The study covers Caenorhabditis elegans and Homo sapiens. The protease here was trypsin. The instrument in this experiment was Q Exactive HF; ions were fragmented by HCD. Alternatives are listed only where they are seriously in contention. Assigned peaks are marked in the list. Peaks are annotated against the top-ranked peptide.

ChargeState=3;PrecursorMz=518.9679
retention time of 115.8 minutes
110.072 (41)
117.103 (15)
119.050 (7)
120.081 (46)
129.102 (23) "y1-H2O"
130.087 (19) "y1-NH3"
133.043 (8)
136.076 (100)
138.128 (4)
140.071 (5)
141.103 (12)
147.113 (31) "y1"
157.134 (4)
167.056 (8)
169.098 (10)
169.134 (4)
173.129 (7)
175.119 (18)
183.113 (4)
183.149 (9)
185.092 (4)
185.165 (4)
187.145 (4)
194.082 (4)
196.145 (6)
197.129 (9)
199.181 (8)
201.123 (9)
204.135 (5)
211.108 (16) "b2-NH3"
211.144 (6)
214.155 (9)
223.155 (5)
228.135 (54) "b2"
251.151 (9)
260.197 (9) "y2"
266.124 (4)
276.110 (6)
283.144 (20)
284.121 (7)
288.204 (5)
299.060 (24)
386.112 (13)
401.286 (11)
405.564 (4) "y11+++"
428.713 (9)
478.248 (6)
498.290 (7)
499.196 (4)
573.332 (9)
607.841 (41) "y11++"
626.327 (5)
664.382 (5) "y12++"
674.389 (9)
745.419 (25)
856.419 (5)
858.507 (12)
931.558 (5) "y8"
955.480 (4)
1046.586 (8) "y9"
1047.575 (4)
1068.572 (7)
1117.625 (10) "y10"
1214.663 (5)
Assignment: VQIPADSTLRDVLK (0.99)
Mods: none
Chemical formula: C68H119N19O22
Calculated monoisotopic mass: 1553.8777 Da
Precursor error: +2.7 ppm
Explained intensity: 28%
Cleavages seen: 7 of 13
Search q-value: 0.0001
Protein's organism: Caenorhabditis elegans
Precursor neutral mass: 1553.882 Da
Order taken from the database: V1-Q2, S7-V12